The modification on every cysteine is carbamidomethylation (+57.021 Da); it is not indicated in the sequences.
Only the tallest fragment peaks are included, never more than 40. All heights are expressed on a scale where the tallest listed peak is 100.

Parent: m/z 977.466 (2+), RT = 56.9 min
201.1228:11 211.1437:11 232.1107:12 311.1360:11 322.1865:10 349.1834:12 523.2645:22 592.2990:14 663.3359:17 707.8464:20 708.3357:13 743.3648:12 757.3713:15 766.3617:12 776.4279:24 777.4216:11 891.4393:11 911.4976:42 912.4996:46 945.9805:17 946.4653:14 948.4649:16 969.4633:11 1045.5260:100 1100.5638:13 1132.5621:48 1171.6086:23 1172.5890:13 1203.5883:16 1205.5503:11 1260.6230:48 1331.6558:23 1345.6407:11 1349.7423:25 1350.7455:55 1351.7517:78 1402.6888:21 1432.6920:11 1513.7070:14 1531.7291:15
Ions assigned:
ion	m/z
y3 +SSR	349.1834
y6 +SGV	592.2990
y7 +A	663.3359
y8 +L	776.4279
y9 +D	891.4393
y10 +G	948.4649
y11 +P	1045.5260
y11^2	523.2645
y12 +S	1132.5621
y13 +A	1203.5883
y14 +G	1260.6230
y15 +A	1331.6558
y16 +A	1402.6888
Candidate: FAM(+15.99)SVAAGASPGDLASGVSSR
Confidence: high, 99%
Calculated mass: 1952.9262 Da
Backbone bonds with an ion: 12 of 20
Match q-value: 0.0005
Observed mass: 1952.917 Da
Peptide ends: one end was not made by the enzyme
Stretches of unproven order: F1-V5, S16-V18, S19-R21

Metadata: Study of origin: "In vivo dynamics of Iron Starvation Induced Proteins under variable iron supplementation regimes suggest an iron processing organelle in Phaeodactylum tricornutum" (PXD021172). Source organism: Phaeodactylum tricornutum. Sample details: material: cells. Proteins were proteolysed with trypsin. Instrument: Q Exactive Plus.